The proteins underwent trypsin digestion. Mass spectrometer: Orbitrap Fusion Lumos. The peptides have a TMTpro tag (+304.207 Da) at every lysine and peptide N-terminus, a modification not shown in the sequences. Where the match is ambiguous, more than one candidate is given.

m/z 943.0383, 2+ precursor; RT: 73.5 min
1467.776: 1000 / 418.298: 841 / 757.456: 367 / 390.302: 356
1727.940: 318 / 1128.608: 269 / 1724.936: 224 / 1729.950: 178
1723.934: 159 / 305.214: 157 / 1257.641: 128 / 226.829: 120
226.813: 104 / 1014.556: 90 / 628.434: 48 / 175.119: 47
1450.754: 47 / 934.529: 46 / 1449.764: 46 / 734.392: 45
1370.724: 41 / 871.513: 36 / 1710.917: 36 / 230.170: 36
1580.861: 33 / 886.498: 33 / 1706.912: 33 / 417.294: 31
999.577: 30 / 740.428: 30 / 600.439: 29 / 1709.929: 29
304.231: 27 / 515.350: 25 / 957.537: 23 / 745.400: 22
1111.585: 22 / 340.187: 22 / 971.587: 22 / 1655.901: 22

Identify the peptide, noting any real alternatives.
LPIENGAEPSATLIR
Confidence: 99%

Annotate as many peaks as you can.
y14: 1467.776
b1: 418.298
y7: 757.456
a1: 390.302
cleaved tag: 305.214
y12: 1257.641
y10: 1014.556
b3: 628.434
y1: 175.119
y14-NH3: 1450.754
parent-NH3^2+: 934.529
y14-H2O: 1449.764
y14^2+: 734.392
y13: 1370.724
b5: 871.513
y8: 886.498
b7: 999.577
y7-NH3: 740.428
a3: 600.439
b2: 515.350
y9: 957.537
b8-NH3: 1111.585
internal PIE: 340.187
a7: 971.587

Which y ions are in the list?
y1, y7, y8, y9, y10, y12, y13 and y14.

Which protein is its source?
Putative lipoprotein (Bd2031, Q6MLH9), residues 92 to 106.